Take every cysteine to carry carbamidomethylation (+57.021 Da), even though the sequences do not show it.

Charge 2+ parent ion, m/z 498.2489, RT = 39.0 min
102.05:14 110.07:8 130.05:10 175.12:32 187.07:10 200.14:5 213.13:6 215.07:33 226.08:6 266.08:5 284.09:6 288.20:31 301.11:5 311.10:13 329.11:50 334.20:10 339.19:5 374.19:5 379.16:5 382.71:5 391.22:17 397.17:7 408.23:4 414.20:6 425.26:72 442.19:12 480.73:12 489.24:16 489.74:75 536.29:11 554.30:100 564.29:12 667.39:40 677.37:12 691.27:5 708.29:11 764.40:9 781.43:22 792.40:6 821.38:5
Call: [+27.9949]-GENLEHLR (good)
Modifications: formylation on the N-terminus
Molecular formula: C41H66N14O15
Calculated monoisotopic mass: 994.4832 Da
Backbone bonds with an ion: 6 of 7
Protein match: Vesicle-associated membrane protein 8 (VAMP8, Q9BV40)
Observed mass: 994.483 Da
Peak identities:
mz,ion
175.12,y1
288.20,y2
425.26,y3
554.30,y4
667.39,y5
334.20,y5++
781.43,y6
391.22,y6++
215.07,b2
329.11,b3
442.19,b4
708.29,b6
821.38,b7
408.23,y3-NH3
536.29,y4-H2O
764.40,y6-NH3
382.71,y6-NH3++
311.10,b3-H2O
691.27,b6-NH3
187.07,a2
301.11,a3
414.20,a4
489.24,prec-H2O++
489.74,prec-NH3++
102.05,imm E
110.07,imm H

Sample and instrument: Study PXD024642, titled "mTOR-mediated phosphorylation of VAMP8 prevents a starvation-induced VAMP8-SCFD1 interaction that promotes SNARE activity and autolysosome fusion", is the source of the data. Sample source (organism): Homo sapiens. The study asks how mTORC1 regulates autophagosome-lysosome fusion through phosphorylation of the SNARE protein VAMP8. Tandem affinity purification of tagged VAMP8 from a stable human cell line followed by LC-MS/MS was used to identify VAMP8 interactors, leading to SCFD1. Only one run is deposited. The digest was prepared with trypsin. The spectra come from LTQ Orbitrap, and fragmentation was by HCD.